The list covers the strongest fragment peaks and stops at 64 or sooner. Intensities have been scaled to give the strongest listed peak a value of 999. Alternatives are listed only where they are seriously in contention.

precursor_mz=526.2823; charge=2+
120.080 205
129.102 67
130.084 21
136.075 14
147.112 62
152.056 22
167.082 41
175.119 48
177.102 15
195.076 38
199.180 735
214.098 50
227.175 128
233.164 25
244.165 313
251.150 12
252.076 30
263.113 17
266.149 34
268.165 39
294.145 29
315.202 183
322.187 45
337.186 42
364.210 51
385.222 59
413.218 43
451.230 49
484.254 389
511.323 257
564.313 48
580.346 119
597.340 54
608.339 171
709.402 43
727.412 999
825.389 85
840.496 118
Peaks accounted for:
y1 147.11
y2 244.17
y3 315.20
y5 511.32
y7 825.39
b2 227.18
y1-H2O 129.10
y1-NH3 130.08
y6-H3PO4 580.35
y7-H3PO4 727.41
y7-H3PO4++ 364.21
y8-H3PO4 840.50
a2 199.18
internal PVA 268.17
Imm-F 120.08
Sequence: IIFS[Phospho]PVAPK
Confidence: 0.99
Not ruled out: none
Chemical formula: C48H79N10O14P
Calculated mass: 1050.5515 Da
Precursor mass error: -1.4 ppm
Explained intensity: 72%
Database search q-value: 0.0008
Protein: UDP-N-acetylglucosamine--peptide N-acetylglucosaminyltransferase 110 kDa subunit (OGT, O15294)
Organism: Homo sapiens
Stretches of unproven order: F3-S4, P5-V6

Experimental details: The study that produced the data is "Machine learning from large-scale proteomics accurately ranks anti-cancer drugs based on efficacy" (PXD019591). This sample is of Homo sapiens origin. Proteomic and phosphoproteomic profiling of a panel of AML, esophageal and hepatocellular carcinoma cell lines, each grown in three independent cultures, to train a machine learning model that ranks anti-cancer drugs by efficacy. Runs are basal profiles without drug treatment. Recorded for this sample: material: cancer cell line. Enzyme: trypsin. For these measurements the instrument was Q Exactive Plus.